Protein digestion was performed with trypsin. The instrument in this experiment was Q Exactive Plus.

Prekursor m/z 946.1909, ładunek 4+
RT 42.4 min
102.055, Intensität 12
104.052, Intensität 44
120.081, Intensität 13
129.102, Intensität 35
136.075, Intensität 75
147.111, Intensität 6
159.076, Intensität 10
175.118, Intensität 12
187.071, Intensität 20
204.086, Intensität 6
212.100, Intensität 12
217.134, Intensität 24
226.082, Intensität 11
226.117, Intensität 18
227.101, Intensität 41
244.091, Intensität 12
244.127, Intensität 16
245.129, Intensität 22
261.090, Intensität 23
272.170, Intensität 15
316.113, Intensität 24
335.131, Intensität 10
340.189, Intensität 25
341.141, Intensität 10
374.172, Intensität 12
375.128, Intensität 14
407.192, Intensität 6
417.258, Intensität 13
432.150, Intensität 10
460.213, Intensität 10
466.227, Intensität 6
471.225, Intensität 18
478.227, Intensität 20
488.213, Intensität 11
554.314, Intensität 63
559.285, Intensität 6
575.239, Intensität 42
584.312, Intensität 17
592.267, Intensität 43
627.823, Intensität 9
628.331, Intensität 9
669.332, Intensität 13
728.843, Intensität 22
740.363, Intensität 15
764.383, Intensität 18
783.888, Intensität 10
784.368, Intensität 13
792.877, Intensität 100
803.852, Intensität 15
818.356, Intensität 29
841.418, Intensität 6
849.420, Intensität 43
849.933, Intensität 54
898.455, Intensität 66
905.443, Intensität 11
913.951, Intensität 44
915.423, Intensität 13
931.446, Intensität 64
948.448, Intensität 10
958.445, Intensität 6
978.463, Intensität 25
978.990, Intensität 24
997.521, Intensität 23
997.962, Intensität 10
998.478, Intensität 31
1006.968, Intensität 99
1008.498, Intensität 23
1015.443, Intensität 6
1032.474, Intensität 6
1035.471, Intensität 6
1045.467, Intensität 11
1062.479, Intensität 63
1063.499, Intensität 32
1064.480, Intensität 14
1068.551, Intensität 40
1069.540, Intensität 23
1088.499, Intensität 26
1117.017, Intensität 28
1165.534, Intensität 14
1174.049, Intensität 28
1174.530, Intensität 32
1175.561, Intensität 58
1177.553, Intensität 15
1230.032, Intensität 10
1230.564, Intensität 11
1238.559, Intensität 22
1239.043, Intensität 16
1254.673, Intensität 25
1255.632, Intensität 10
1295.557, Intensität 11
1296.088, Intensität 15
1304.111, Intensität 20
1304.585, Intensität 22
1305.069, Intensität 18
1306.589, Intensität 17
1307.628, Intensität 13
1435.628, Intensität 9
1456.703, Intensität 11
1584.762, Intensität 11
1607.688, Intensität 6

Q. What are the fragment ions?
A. 102.055: Imm-E, 104.052: Imm-M, 129.102: y1-H2O, 136.075: Imm-Y, 147.111: y1, 159.076: int. AS, 187.071: int. GE, 212.100: int. NP, 217.134: int. IM-CO, 226.082: int. EN-H2O, 226.117: b2-H2O, 227.101: b2-NH3, 244.091: int. EN, 244.127: b2, 245.129: int. IM, 261.090: int. ME, 316.113: int. GEE, 335.131: int. NGY, 341.141: int. NPE, 374.172: int. EIM, 375.128: int. MEN, 407.192: b3, 417.258: y3, 432.150: int. MENG, 460.213: b4-H2O, 466.227: b8 2+, 471.225: int. PEIM, 478.227: b4, 488.213: int. IMEN, 554.314: y4, 575.239: b5-NH3, 584.312: y11 2+, 592.267: b5, 627.823: y12 2+, 628.331: y12 2+ 13C, 669.332: y5, 728.843: y14 2+, 740.363: y6, 764.383: y15 2+, 783.888: y16-H2O 2+, 784.368: y16-NH3 2+, 792.877: y16 2+, 803.852: b14 2+, 818.356: b7, 841.418: y7, 849.420: y17 2+, 898.455: y8, 905.443: y18-NH3 2+, 913.951: y18 2+, 931.446: b8, 978.463: y19 2+, 997.521: y9, 997.962: y20-H2O 2+, 998.478: y20-NH3 2+, 1006.968: y20 2+, 1045.467: b9-NH3, 1062.479: b9, 1068.551: y10, 1088.499: y21 2+, 1117.017: y22 2+, 1165.534: y23-NH3 2+, 1174.049: y23 2+, 1175.561: b10, 1230.032: y24-NH3 2+, 1238.559: y24 2+, 1254.673: y12, 1295.557: y25-NH3 2+, 1304.111: y25 2+, 1306.589: b11, 1435.628: b12, 1456.703: y14, 1584.762: y16

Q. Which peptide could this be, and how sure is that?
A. DKYANPEIMIMENGYGEELGASDSVAVGTADHNRK [firm, 99%]